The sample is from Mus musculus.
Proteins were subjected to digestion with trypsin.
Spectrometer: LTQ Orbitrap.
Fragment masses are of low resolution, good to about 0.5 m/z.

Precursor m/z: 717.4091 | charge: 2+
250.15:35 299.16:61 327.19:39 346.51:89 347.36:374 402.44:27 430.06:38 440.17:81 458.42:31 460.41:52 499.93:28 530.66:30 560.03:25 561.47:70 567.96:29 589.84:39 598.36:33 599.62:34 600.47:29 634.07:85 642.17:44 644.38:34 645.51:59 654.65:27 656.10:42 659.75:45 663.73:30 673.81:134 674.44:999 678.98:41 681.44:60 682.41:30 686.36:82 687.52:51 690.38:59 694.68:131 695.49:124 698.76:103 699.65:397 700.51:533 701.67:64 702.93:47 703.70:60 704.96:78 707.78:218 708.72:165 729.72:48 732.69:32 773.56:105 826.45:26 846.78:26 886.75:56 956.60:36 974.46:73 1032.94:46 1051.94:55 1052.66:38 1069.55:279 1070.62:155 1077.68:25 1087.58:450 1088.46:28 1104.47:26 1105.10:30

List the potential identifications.
GNGTSMISLIIPPK[+6.0201]
Match confidence: secure, 99%

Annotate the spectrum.
y(2) at 250.15, y(3) at 347.36, y(4) at 460.41, y(6) at 686.36, y(7) at 773.56, y(8) at 886.75, b(10) at 974.46, b(11)-H2O at 1069.55, b(11)-H2O M+1 at 1070.62, b(11) at 1087.58, b(11) M+1 at 1088.46

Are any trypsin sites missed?
None.

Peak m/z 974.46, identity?
At m/z 974.46 the ion is b(10), which denotes the first 10 residues (GNGTSMISLI), charge 1+.

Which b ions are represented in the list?
b10 and b11.